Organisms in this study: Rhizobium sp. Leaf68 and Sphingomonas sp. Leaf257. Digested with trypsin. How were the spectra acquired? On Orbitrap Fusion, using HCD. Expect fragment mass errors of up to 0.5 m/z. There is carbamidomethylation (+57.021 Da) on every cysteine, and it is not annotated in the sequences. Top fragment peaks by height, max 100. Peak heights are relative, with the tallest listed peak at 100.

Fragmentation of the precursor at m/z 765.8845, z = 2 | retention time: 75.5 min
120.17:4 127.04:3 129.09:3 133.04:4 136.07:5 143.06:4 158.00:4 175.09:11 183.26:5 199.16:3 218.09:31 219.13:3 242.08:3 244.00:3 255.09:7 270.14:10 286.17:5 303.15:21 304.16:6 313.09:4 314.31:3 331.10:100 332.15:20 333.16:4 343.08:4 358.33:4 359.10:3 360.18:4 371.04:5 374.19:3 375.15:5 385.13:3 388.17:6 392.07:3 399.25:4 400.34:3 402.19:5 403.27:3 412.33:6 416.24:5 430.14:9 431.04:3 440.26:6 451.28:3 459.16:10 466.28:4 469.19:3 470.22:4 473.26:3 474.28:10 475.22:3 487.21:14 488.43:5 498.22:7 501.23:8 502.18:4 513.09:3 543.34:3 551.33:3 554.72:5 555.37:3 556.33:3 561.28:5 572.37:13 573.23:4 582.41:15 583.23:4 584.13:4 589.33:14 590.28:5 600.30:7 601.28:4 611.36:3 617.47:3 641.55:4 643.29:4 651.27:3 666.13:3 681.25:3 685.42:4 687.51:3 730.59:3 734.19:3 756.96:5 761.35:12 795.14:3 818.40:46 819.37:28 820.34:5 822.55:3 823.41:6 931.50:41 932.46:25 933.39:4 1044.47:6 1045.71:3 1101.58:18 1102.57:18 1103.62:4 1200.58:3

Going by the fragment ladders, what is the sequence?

In neutral form, the 2+ precursor at m/z 765.8845 has a mass of 1529.754 Da.

y series | from C-terminus | start H2O + H+ (19.018):
y1 175.09: +156.07 = R
y2 304.16: +129.07 = E
y3 375.15: +70.99 = A
y4 474.28: +99.13 = V
y5 589.33: +115.05 = D
y7 761.35: +172.02 = a gap that may be A + T, or D + G (this step gives no order)
y8 818.40: +57.05 = G
y9 931.50: +113.10 = L/I
y10 1044.47: +112.97 = L/I
y11 1101.58: +57.11 = G
y12 1200.58: +99.00 = V
Spacing between the final y ion and MH+: 330.18 = an unresolved gap

The b series goes from the N-terminus, and its starting value is a proton (1.007):
b2 218.09: +217.08 = a gap that may be C(+57.02) + G (this step gives no order)
b3 331.10: +113.01 = L/I
b4 430.14: +99.04 = V
b5 487.21: +57.07 = G
b6 600.30: +113.09 = L/I

Partial sequence: [217.08 Da]LVGLLG[172.02 Da]DVAER. L stands for leucine or isoleucine, which have the same mass.

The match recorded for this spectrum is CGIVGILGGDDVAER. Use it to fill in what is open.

C[+57.0215]G accounts for the 217.08 gap (calc. 217.052).
GD accounts for the 172.02 gap (calc. 172.048).
Total: 1529.751 Da calculated, 1529.754 Da from the precursor.

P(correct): 99%
Ion assignments: {"175.09": "y(1) +R", "304.16": "y(2) +E", "375.15": "y(3) +A", "474.28": "y(4) +V", "589.33": "y(5) +D", "761.35": "y(7) +GD", "818.40": "y(8) +G", "931.50": "y(9) +L", "1044.47": "y(10) +I", "1101.58": "y(11) +G", "1200.58": "y(12) +V", "218.09": "b(2) +CG", "331.10": "b(3) +I", "430.14": "b(4) +V", "487.21": "b(5) +G", "600.30": "b(6) +I", "286.17": "y(2)-H2O", "313.09": "b(3)-H2O", "469.19": "b(5)-H2O", "582.41": "b(6)-H2O", "133.04": "a(1)", "303.15": "a(3)", "402.19": "a(4)", "459.16": "a(5)", "572.37": "a(6)", "431.04": "b(4) M+1", "475.22": "y(4) M+1", "583.23": "b(6)-H2O M+1", "590.28": "y(5) M+1", "819.37": "y(8) M+1", "932.46": "y(9) M+1"}